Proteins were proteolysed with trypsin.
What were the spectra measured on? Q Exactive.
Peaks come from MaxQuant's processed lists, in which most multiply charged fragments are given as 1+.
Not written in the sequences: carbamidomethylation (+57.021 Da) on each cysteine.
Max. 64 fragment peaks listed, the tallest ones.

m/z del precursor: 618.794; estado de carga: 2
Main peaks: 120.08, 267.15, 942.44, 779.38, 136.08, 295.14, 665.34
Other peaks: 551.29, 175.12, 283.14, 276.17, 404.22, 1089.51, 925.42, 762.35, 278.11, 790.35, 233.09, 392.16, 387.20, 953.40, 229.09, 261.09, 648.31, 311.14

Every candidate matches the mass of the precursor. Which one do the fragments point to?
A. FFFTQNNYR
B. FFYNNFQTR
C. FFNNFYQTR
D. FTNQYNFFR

Choice B, FFYNNFQTR. Ion types: b and y; matched: 4 for A, 9 for B, 6 for C and 2 for D.

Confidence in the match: 99%
Peak labels: y1 (175.12); y2 (276.17); y3 (404.22); y4 (551.29); y5 (665.34); y6 (779.38); y7 (942.44); y8 (1089.51); b2 (295.14); y3-NH3 (387.20); y5-NH3 (648.31); y6-NH3 (762.35); y7-NH3 (925.42); a2 (267.15); internal-NN (229.09); internal-YN (278.11); internal-FY-CO (283.14); internal-FY (311.14); internal-YNN (392.16); imm F (120.08); imm Y (136.08)